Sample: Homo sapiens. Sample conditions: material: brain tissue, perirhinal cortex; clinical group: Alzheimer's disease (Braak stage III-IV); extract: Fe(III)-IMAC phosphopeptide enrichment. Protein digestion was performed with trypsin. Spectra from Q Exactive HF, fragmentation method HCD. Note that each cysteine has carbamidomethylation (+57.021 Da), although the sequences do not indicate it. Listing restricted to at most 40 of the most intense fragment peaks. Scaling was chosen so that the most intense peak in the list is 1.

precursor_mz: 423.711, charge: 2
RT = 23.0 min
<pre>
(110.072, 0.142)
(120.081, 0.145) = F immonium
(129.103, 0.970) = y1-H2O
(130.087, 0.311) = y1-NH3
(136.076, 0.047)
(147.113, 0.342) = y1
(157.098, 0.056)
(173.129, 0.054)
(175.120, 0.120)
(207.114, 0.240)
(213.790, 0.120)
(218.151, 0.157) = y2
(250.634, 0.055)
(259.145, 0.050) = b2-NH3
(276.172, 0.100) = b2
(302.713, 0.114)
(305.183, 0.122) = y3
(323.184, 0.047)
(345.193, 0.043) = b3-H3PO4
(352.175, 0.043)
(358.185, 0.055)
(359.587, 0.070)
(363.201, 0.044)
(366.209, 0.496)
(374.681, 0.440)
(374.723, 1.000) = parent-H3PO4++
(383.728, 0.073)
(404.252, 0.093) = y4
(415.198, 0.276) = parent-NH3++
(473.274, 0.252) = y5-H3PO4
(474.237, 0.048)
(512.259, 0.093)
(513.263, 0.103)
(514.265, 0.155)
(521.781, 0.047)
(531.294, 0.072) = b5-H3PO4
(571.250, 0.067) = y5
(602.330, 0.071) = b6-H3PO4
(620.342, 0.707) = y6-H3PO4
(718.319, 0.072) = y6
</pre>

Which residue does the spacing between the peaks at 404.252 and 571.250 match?
gap=166.998; residue=serine (S) with phosphorylation; residue mass=166.998

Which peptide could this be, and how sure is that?
1. KFS[Phospho]VSAK	98%